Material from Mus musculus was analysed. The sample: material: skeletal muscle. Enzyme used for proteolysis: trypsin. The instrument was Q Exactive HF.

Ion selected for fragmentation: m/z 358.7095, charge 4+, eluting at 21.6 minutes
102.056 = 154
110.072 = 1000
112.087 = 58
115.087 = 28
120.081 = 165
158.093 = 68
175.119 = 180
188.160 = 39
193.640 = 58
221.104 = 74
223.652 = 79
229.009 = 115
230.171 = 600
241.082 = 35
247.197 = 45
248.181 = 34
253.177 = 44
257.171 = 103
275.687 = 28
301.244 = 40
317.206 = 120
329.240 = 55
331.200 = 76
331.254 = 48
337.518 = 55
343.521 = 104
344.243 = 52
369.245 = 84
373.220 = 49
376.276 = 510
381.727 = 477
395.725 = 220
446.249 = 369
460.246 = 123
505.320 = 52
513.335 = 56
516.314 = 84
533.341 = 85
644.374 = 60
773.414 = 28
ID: (+229.16)-RFQEEHK(+229.16)
Match confidence: confident
PTMs: a TMT 6/10/11-plex tag on the N-terminus and a TMT 6/10/11-plex tag on K7
Formula: C58[13C]8H104N16[15N]2O17
Bonds covered: 6 of 6
Protein match: Titin (Ttn, A2ASS6)
Matched peaks: 110.072 = immonium H | 230.171 = cleaved tag | 376.276 = y1 | 395.725 = b4²⁺ | 120.081 = immonium F | 102.056 = immonium E | 460.246 = b5²⁺ | 257.171 = y2²⁺ | 533.341 = b2 | 516.314 = b2-NH3 | 331.200 = b3²⁺ | 644.374 = b3-NH3 | 193.640 = b1²⁺ | 112.087 = immonium R-NH3 | 513.335 = y2 | 773.414 = b4-NH3